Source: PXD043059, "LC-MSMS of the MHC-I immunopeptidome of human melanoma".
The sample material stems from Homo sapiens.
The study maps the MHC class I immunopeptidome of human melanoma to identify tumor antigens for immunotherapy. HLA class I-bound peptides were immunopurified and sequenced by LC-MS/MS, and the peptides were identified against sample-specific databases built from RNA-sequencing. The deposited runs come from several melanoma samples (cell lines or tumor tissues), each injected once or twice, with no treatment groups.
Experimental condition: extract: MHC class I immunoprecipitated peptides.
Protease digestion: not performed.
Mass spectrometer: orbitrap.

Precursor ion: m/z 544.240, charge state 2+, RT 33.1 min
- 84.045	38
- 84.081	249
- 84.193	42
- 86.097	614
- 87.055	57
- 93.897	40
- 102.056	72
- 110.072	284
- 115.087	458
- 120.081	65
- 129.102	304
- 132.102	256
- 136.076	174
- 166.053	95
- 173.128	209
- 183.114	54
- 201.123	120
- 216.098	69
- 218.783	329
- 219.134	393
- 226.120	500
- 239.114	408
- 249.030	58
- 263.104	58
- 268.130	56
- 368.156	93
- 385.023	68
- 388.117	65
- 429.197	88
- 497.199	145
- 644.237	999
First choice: THEEM[Oxidation]PQSI
Estimated confidence: high
Modified residues: oxidation on M5
Elemental formula: C44H70N12O18S
Calculated mass: 1086.4652 Da
Explained intensity: 62%
Backbone bonds with an ion: 6 of 8
Protein's organism: Homo sapiens
Order not shown by the fragments: T1-H2, P6-Q7
Labelled peaks: 132.102 y1; 219.134 y2; 239.114 b2; 368.156 b3; 497.199 b4; 644.237 b5; 201.123 y2-H2O; 216.098 int(QS); 226.120 int(PQ); 84.045 E-H2O immonium; 86.097 L/I immonium; 102.056 E immonium; 110.072 H immonium